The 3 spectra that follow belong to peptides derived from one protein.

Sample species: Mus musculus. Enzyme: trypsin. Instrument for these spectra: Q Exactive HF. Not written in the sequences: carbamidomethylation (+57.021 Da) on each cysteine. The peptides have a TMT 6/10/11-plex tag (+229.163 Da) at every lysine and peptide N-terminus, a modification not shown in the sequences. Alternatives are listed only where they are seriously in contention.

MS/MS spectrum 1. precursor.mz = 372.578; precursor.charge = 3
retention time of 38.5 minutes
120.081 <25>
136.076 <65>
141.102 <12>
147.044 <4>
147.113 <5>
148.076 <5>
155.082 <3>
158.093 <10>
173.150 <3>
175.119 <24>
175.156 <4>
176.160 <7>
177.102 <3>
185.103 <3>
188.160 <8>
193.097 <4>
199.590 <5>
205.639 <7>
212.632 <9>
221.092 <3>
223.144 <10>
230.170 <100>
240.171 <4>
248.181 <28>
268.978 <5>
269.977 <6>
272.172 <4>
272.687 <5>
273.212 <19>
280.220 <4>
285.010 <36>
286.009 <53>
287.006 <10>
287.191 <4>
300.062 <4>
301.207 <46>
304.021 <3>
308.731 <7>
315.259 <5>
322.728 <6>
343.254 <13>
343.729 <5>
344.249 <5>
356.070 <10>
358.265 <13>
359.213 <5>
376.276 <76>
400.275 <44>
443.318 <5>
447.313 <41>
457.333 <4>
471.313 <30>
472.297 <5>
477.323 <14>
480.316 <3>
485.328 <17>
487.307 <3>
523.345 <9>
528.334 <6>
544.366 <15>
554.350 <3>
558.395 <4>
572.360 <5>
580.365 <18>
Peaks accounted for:
376.276 y1
447.313 y2
544.366 y3
272.687 y3^2+
301.207 b1
400.275 b2
471.313 b3
572.360 b4
358.265 y1-18
554.350 b4-18
273.212 a1
443.318 a3
230.170 cleaved tag
Suggested sequence: AVATPAK, highly likely, 95%

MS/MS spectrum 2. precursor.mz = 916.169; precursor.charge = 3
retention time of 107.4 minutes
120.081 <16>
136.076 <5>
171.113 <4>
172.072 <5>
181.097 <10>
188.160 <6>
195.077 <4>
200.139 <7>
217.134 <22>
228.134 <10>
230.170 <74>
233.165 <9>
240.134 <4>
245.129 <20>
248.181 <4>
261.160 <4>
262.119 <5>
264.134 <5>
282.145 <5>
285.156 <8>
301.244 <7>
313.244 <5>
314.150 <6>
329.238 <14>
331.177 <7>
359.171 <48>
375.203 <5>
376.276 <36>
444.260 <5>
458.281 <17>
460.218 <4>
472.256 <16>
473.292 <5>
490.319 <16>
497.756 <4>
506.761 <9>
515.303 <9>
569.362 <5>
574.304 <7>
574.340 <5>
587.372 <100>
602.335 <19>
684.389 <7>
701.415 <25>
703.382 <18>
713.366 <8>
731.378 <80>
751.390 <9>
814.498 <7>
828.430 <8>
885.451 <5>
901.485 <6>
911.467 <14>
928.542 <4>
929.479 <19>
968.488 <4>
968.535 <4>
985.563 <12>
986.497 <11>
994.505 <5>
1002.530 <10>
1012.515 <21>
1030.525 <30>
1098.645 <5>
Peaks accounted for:
376.276 y1
490.319 y2
587.372 y3
701.415 y4
814.498 y5
928.542 y6
985.563 y7
1098.645 y8
329.238 b1
458.281 b2
515.303 b3
602.335 b4
731.378 b5
828.430 b6
929.479 b7
1030.525 b8
473.292 y2-17
569.362 y3-18
684.389 y4-17
968.535 y7-17
713.366 b5-18
911.467 b7-18
1012.515 b8-18
301.244 a1
574.340 a4
703.382 a5
901.485 a7
1002.530 a8
171.113 internal-IG
172.072 internal-GN
200.139 internal-NL-28
217.134 internal-PF-28
228.134 internal-NL
233.165 internal-LF-28
245.129 internal-PF
261.160 internal-LF
262.119 internal-FN
285.156 internal-IGN
359.171 internal-PFN
375.203 internal-FNL
460.218 internal-TPFN
472.256 internal-PFNL
120.081 imm F
230.170 cleaved tag
Suggested sequence: VEGSEPTTPFNLFIGNLNPNK, almost certain, 99%

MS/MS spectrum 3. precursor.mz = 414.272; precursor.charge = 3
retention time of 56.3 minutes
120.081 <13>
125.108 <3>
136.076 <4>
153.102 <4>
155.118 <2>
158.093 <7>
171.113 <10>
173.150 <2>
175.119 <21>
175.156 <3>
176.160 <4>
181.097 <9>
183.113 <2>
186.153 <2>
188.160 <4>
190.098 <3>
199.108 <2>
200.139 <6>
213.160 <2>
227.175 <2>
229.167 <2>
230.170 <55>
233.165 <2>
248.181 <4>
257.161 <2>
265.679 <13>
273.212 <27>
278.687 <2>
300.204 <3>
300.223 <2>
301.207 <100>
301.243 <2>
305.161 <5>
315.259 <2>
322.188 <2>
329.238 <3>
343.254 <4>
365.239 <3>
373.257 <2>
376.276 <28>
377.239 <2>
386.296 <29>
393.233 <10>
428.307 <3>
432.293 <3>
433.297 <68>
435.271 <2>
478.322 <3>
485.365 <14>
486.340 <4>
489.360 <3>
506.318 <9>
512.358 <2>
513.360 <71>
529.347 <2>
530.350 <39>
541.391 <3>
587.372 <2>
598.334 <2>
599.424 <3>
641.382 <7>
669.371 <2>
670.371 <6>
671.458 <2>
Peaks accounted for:
376.276 y1
433.297 y2
530.350 y3
265.679 y3^2+
301.207 b1
513.360 b3
273.212 a1
386.296 a2
485.365 a3
171.113 internal-PT-28
181.097 internal-PT-18
199.108 internal-PT
213.160 internal-LV
230.170 cleaved tag
Suggested sequence: ALVPTPGK, almost certain, 98%

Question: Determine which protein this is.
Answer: Nucleolin (Ncl, P09405).

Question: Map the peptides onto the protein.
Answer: AVATPAK (89-95), ALVPTPGK (117-124), VEGSEPTTPFNLFIGNLNPNK (300-320).

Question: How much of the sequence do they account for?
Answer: Out of 707 residues, 36; that is 5%.